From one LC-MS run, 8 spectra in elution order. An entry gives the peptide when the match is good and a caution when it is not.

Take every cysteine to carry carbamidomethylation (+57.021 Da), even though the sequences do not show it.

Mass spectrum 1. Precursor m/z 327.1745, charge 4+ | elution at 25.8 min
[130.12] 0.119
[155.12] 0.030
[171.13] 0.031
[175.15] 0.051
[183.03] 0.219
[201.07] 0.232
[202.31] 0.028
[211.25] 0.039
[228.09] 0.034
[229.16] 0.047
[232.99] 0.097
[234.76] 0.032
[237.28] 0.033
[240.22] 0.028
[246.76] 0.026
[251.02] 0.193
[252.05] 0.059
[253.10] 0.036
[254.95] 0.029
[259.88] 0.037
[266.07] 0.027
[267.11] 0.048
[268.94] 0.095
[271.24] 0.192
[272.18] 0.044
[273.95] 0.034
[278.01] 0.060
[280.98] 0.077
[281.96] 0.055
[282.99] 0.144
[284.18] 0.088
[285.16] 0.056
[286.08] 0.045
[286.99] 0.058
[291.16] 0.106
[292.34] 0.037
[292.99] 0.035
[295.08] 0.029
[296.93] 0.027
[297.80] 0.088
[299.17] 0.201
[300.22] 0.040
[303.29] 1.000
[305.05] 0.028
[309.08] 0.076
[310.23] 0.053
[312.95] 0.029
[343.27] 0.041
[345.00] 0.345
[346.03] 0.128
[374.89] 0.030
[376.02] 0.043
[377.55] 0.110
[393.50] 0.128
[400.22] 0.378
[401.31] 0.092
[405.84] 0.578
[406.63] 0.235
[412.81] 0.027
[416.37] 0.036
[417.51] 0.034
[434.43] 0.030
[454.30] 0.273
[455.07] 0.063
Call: not identified
Observed mass: 1304.669 Da

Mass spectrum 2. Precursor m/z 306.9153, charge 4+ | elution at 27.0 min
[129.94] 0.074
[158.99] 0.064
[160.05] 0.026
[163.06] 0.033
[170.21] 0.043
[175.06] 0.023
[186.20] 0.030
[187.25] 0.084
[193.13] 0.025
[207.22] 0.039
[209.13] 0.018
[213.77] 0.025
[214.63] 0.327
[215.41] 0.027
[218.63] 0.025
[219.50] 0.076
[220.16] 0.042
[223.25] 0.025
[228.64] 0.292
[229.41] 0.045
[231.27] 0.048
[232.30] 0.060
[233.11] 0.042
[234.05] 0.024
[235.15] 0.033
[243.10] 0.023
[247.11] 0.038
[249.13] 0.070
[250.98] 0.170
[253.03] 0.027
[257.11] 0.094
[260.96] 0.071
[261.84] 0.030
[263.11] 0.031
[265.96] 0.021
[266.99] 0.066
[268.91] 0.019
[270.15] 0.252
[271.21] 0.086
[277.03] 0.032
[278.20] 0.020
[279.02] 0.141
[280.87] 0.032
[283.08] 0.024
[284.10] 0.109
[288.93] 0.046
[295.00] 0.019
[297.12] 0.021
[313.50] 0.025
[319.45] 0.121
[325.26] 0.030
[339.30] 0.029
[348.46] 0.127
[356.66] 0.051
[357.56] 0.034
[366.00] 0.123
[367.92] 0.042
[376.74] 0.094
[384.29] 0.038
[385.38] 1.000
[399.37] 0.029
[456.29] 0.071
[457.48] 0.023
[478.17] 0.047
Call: not identified
Observed mass: 1223.632 Da

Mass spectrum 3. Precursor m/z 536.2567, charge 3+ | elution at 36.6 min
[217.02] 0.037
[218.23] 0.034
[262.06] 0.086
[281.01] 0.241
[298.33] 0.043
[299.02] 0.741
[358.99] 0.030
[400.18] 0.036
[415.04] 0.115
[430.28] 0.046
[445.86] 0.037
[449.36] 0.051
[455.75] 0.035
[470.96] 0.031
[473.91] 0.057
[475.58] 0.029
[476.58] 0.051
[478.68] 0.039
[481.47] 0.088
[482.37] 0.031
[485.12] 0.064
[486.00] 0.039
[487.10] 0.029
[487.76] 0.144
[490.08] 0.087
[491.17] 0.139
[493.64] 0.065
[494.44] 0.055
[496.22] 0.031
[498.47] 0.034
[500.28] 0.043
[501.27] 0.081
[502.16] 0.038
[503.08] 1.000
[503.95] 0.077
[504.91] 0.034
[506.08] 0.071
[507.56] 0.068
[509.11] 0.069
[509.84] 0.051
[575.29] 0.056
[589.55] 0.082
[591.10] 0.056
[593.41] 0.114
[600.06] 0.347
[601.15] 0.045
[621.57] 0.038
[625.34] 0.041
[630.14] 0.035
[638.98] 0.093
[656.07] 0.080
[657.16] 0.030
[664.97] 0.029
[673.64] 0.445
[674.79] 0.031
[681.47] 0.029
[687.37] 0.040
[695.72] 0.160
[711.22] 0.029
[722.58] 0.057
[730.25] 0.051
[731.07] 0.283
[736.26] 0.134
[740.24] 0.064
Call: FNFHGNCHYVLAK - 99%
Calculated mass: 1605.7511 Da
Precursor mass error: -1.7 ppm
Bond coverage: 8 of 12
Observed mass: 1605.748 Da
Identified fragments: 503.08 (y8^2); 673.64 (y11^2); 600.06 (y10^2); 731.07 (b12^2); 695.72 (b11^2); 593.41 (y5); 638.98 (b10^2); 262.06 (b2); 589.55 (b9^2)

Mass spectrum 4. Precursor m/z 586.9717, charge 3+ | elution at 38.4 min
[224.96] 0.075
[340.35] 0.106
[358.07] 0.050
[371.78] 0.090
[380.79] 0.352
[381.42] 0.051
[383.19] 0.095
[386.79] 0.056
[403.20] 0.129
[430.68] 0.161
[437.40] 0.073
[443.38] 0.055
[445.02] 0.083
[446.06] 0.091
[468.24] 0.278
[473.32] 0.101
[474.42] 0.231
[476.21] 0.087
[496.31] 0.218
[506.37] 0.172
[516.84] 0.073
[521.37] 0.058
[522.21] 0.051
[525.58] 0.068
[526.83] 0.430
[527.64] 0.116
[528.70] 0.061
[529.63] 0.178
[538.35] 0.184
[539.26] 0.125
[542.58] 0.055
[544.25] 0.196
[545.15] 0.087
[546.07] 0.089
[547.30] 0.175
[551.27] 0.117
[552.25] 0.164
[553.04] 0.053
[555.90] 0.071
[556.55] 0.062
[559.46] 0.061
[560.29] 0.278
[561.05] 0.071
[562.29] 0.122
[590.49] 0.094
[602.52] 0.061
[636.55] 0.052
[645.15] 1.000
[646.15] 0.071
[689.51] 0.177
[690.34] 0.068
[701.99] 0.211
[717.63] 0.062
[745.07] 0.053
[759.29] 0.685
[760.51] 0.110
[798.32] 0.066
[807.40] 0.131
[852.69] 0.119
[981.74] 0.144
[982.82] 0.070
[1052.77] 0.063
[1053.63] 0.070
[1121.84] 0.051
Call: ELDLHVYEGTKAAQGK - 99%
Calculated mass: 1757.8948 Da
Precursor mass error: -0.9 ppm
Bond coverage: 9 of 15
From protein: Polymeric immunoglobulin receptor (PIGR, A0A8V1ACV0)
Observed mass: 1757.893 Da
Identified fragments: 645.15 (y12^2); 759.29 (y14^2); 526.83 (y10^2); 380.79 (y8^2); 468.24 (y13^3); 474.42 (y5); 544.25 (y15^3); 689.51 (b6-H2O); 506.37 (y14^3); 403.20 (y4); 371.78 (y8-H2O^2); 690.34 (b6-H2O iso1); 602.52 (y6); 358.07 (b3)

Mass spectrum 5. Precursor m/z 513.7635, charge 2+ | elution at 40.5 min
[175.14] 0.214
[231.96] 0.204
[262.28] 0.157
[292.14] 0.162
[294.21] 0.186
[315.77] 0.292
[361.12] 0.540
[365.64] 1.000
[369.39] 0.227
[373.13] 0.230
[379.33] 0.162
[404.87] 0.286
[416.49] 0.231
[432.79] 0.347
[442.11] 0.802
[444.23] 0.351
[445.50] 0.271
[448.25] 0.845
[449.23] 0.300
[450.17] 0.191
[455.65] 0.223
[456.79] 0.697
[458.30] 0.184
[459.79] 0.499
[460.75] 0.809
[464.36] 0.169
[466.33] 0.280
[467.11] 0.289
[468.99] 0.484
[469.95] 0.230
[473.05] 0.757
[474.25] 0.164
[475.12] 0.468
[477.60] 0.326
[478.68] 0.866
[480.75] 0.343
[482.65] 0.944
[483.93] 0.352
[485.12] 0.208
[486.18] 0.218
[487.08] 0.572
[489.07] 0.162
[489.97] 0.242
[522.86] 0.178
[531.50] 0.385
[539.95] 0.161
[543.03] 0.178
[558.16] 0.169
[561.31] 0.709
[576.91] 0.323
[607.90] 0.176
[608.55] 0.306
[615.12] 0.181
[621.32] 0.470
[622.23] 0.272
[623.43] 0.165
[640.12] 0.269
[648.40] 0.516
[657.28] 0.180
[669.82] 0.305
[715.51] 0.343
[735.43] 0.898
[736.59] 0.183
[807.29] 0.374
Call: SGFSSISVSR - 99%
Calculated mass: 1025.5142 Da
Precursor mass error: -1.7 ppm
Bond coverage: 6 of 9
From protein: Keratin, type II cytoskeletal 6B (KRT6B, P04259)
Observed mass: 1025.512 Da
Identified fragments: 735.43 (y7); 448.25 (y4); 561.31 (y5); 361.12 (y3 or b4-H2O); 648.40 (y6); 449.23 (y4 iso1); 466.33 (b5); 175.14 (y1); 736.59 (y7 iso1); 292.14 (b3); 262.28 (y2)

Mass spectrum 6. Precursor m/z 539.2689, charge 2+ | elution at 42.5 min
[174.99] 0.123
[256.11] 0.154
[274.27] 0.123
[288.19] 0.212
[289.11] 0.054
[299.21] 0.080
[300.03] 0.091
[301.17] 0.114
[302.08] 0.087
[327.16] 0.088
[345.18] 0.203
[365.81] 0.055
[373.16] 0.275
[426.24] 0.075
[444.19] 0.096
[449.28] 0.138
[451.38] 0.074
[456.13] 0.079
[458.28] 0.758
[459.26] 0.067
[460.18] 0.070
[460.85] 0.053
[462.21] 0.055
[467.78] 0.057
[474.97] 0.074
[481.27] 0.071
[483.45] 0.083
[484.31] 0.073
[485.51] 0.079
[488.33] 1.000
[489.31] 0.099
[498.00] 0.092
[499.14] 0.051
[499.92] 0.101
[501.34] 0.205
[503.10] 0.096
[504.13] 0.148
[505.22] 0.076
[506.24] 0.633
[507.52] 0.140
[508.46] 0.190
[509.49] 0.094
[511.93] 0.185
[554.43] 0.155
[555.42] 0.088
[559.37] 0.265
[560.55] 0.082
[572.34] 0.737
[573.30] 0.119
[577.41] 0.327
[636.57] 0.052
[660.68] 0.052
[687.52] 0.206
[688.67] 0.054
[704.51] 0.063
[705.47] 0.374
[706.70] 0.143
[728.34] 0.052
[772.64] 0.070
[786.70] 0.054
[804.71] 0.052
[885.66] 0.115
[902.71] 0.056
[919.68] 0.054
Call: unknown
Observed mass: 1076.523 Da

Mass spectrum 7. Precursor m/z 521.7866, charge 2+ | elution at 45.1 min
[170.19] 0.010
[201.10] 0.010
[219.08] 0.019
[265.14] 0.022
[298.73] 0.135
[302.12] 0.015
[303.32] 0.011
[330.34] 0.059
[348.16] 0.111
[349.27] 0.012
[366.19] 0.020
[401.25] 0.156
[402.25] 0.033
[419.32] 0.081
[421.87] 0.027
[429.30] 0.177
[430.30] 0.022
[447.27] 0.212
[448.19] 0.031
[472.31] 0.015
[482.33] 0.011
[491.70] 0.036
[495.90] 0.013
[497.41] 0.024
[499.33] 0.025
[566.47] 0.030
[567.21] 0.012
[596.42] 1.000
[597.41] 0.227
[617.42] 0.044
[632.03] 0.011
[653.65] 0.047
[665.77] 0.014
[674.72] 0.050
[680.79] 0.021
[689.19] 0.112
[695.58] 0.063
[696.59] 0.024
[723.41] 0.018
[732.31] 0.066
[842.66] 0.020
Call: EAFVPPVQR - 99%
Calculated mass: 1041.5607 Da
Precursor mass error: -2.0 ppm
Bond coverage: 5 of 8
Observed mass: 1041.559 Da
Identified fragments: 596.42 (y5); 597.41 (y5 iso1); 447.27 (b4); 429.30 (b4-H2O); 298.73 (y5^2); 348.16 (b3); 419.32 (a4); 695.58 (y6); 402.25 (y3); 448.19 (b4 iso1); 421.87 (y7^2); 499.33 (y4); 696.59 (y6 iso1); 430.30 (b4-H2O iso1)

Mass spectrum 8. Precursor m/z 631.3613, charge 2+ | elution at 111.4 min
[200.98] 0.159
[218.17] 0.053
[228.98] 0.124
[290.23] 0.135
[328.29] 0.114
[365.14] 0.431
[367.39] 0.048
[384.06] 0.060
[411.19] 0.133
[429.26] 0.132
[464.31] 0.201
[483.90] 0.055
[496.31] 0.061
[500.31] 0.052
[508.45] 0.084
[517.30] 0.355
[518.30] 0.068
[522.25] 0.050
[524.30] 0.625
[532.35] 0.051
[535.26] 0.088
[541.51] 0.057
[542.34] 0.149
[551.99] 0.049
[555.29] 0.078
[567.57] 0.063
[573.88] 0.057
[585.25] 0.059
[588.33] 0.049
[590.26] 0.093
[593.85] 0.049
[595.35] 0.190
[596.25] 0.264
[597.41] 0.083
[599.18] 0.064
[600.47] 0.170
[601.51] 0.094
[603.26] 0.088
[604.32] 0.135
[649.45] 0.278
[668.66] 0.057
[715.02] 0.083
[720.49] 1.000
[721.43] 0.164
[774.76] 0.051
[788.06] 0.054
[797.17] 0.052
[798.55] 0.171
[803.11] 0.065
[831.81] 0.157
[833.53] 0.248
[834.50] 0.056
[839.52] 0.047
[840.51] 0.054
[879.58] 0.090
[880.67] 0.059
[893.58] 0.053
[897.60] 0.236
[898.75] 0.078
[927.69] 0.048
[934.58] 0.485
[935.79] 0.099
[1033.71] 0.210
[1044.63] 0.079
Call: DIVTIANAVFAK - 99%
Calculated mass: 1260.7078 Da
Precursor mass error: +0.2 ppm
Bond coverage: 10 of 11
From protein: Serpin family E member 2 (SERPINE2, A0A8V1ACC3)
Observed mass: 1260.708 Da
Identified fragments: 720.49 (y7); 524.30 (b5-H2O); 934.58 (y9); 365.14 (y3); 517.30 (y10^2 or y5-H2O); 649.45 (y6); 833.53 (y8); 897.60 (b9); 1033.71 (y10); 464.31 (y4); 595.35 (b6-H2O); 798.55 (b8); 721.43 (y7 iso1); 542.34 (b5); 411.19 (b4-H2O); 429.26 (b4); 328.29 (b3); 879.58 (b9-H2O); 535.26 (y5); 508.45 (y10-H2O^2); 1044.63 (b10); 898.75 (b9 iso1); 880.67 (b9-H2O iso1); 573.88 (y11^2); 834.50 (y8 iso1); 218.17 (y2)

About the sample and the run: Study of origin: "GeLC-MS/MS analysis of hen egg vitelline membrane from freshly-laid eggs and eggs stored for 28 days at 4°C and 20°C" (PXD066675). The analysed material came from Gallus gallus. Conditions of this sample: strain: Lohmann Tradition laying hens; material: egg vitelline membrane; time: 28 days storage; treatment: storage at 4 °C. The enzyme used for digestion was trypsin. Instrument | LTQ Orbitrap Velos. Fragment masses are of low resolution, good to about 0.5 m/z.